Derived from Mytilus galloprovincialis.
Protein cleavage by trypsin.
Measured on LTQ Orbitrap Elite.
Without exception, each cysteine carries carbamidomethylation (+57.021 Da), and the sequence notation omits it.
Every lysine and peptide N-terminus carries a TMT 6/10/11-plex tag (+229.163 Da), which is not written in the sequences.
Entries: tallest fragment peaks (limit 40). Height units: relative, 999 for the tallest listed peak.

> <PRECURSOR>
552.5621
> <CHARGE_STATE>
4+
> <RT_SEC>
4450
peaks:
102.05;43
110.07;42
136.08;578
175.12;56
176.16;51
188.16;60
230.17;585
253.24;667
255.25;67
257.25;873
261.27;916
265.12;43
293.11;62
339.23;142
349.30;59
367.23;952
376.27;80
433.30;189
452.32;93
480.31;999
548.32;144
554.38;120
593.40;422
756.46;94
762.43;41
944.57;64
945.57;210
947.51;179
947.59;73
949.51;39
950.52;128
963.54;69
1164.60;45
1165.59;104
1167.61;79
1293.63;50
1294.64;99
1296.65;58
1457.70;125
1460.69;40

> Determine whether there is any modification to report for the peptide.
No.

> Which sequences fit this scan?
* HLIYESDTNKDGK [near certain, 99%]

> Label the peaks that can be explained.
Imm-E at 102.05, Imm-H at 110.07, Imm-Y at 136.08, intact tag at 230.17, YE-CO internal at 265.12, YE internal at 293.11, a1 at 339.23, b1 at 367.23, y1 at 376.27, y2 at 433.30, a2 at 452.32, b2 at 480.31, y3 at 548.32, b3 at 593.40, b4 at 756.46

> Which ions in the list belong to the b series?
b1, b2, b3 and b4.